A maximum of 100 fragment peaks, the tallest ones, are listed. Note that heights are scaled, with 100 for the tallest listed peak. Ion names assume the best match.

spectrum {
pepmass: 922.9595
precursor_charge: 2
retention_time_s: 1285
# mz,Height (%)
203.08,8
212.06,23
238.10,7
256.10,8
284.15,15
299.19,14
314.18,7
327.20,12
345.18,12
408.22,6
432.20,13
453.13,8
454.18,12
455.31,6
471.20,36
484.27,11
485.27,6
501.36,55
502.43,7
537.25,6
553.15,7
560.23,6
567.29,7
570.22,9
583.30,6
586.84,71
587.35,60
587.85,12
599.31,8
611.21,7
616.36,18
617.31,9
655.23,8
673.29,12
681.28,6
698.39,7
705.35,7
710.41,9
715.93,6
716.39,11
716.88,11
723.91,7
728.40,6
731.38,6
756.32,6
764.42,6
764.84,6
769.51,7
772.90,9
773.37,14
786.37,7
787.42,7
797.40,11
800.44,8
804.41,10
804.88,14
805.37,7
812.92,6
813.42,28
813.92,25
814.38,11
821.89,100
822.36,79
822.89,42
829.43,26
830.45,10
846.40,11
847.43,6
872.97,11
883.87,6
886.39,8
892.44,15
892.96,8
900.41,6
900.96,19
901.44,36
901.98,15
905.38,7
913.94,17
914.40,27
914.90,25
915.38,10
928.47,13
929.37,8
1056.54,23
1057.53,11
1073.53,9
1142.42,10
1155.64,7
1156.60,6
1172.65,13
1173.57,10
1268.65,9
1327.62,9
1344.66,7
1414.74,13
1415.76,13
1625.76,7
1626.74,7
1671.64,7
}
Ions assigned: y5 (616.36), y7 +TE (846.40), y9 +QV (1073.53), y10 +V (1172.65), y10++ (586.84), y13++ +SGD (716.39), y14++ +N (773.37), y15++ +P (821.89), b2 +TT (203.08), b7 (673.29), b9 +VQ (900.41), b14 (1415.76), y2-NH3 (314.18), y5-NH3 (599.31), y6-NH3 (728.40), y7-NH3 (829.43), y8-NH3 (928.47), y9-NH3 (1056.54), y10-NH3 (1155.64), y13-NH3 (1414.74), y15-NH3 (1625.76), b5-NH3 (484.27), b7-H2O (655.23), y4 or b5 (501.36), b13-NH3 or y12-NH3 (1327.62), precursor-H2O++ (913.94), y5 13C (617.31), y7-NH3 13C (830.45), y7 13C (847.43), y8-NH3 13C (929.37), y9-NH3 13C (1057.53), y10-NH3 13C (1156.60), y10 13C (1173.57), y15-NH3 13C (1626.74)
Rank 1: TTPNSGDVQVTEDAVRR
How sure: almost certain
Mods: none
Molecular formula: C74H125N25O30
Monoisotopic mass: 1843.9024 Da
Explained intensity: 39%
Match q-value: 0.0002
From protein: General transcription factor IIF subunit 1 (GTF2F1, P35269)
Protein positions: 445-461
Organism: Homo sapiens

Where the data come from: This sample is of Homo sapiens origin. Sample conditions: strain: HEK293A; material: cells; genotype: co-transfected NTD-RRP1B and CTD-PP1g split TurboID; treatment: biotin labeling; time: 4 h biotin labeling; extract: streptavidin affinity purification, on-bead digestion. Enzyme used for proteolysis: trypsin. Instrument: LTQ Orbitrap, HCD. Fragment masses are of low resolution, good to about 0.5 m/z.